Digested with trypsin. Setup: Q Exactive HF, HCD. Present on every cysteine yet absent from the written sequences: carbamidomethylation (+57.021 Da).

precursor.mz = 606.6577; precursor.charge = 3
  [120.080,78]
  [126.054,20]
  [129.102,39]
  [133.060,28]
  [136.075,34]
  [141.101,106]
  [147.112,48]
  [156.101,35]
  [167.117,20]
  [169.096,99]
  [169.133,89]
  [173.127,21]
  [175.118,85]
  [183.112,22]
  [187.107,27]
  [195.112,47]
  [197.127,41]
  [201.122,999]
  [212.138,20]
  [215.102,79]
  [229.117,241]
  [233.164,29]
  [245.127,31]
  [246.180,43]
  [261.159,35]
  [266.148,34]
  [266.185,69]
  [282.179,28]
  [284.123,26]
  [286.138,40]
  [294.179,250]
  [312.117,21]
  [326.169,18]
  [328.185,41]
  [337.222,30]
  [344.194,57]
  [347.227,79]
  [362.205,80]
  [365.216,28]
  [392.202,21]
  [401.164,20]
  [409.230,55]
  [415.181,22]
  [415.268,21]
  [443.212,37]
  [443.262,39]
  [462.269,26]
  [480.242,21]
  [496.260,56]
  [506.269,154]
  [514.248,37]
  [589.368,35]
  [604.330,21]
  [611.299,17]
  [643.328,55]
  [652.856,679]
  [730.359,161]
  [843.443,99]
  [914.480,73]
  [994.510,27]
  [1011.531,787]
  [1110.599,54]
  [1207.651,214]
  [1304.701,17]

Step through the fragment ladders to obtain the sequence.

The neutral mass calculated from the precursor m/z 606.6577 and charge 3+ is 1816.951 Da.

From the C-terminus, the y series, with water plus one proton (19.018) as its origin:
y1 175.118: +156.100 = R
y3 409.230: +234.112 = a mass that would fit A + Y, or F + S, or H + P
y4 496.260: +87.030 = S
y5 643.328: +147.068 = F
y6 730.359: +87.031 = S
y7 843.443: +113.084 = L/I
y8 914.480: +71.037 = A
y9 1011.531: +97.051 = P
y10 1110.599: +99.068 = V
y11 1207.651: +97.052 = P
y12 1304.701: +97.050 = P
Going from the last y ion to the whole peptide (MH+): 513.26 = a gap, not read here

b ladder from the N-terminus, baseline proton = 1.007:
b2 229.117: +228.110 = a mass that would fit D + L/I, or E + V, or M + P
b3 328.185: +99.068 = V
b4 443.212: +115.027 = D
b5 514.248: +71.036 = A
b6 611.299: +97.051 = P

These singly charged ions give only part of the sequence: [228.110]VDAPPVPALSFS[234.112]R. L = Leu or Ile.

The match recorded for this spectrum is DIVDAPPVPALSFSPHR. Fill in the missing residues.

228.110: DI, 228.111 by calculation
234.112: PH, 234.112 by calculation
Peptide mass: 1816.947 Da (calculated).

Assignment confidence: 0.99
Peak labels:
120.080  imm. F
141.101  int. AP-CO
167.117  int. PP-CO
169.096  int. AP
169.133  int. PV-CO
175.118  y1
187.107  int. VD-CO
195.112  int. PP
197.127  int. PV
201.122  a2
215.102  int. VD
229.117  b2
266.148  int. APP
282.179  int. PAL
284.123  int. DAP
286.138  int. VDA
294.179  int. PPV
328.185  b3
365.216  int. APPV
392.202  y3-NH3
409.230  y3
443.212  b4
462.269  int. PPVPA
496.260  y4
506.269  y9++
514.248  b5
604.330  y11++
611.299  b6
643.328  y5
652.856  y12++
730.359  y6
843.443  y7
914.480  y8
994.510  y9-NH3
1011.531  y9
1110.599  y10
1207.651  y11
1304.701  y12